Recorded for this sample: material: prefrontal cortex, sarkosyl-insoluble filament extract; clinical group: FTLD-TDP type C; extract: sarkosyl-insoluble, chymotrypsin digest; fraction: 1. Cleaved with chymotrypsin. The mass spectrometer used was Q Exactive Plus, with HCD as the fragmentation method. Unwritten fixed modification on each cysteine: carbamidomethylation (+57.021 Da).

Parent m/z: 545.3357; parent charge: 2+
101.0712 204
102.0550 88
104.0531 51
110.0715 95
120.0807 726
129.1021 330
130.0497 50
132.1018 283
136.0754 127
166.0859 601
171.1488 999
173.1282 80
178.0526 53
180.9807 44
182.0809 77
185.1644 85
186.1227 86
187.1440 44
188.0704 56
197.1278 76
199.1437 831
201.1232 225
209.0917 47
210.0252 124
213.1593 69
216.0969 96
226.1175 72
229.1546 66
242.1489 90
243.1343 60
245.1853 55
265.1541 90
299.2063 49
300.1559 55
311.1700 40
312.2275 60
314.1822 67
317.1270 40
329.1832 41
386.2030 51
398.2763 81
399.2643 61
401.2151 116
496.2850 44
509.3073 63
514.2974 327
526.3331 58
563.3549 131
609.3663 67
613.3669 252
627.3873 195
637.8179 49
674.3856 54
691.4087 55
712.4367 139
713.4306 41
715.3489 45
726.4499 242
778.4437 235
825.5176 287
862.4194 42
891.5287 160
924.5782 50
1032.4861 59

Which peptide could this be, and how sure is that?
VVISQGKIVF, probability 99%

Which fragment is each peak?
166.0859: y1, 265.1541: y2, 563.3549: y5, 691.4087: y6, 778.4437: y7, 891.5287: y8, 199.1437: b2, 312.2275: b3, 712.4367: b7, 825.5176: b8, 924.5782: b9, 674.3856: y6-NH3, 509.3073: b5-H2O, 171.1488: a2, 173.1282: int(IS-CO), 185.1644: int(VI-CO), 186.1227: int(GK), 201.1232: int(IS), 213.1593: int(VI), 216.0969: int(SQ), 299.2063: int(GKI), 311.1700: int(ISQ-H2O), 314.1822: int(QGK), 329.1832: int(ISQ), 386.2030: int(ISQG), 398.2763: int(GKIV), 401.2151: int(SQGK), 101.0712: imm(Q), 120.0807: imm(F)

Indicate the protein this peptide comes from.
Dihydropyrimidinase-related protein 1 (CRMP1, Q14194), residues 445 to 454.

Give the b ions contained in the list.
b2, b3, b7, b8 and b9.

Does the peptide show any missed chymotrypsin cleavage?
Missed cleavages: none.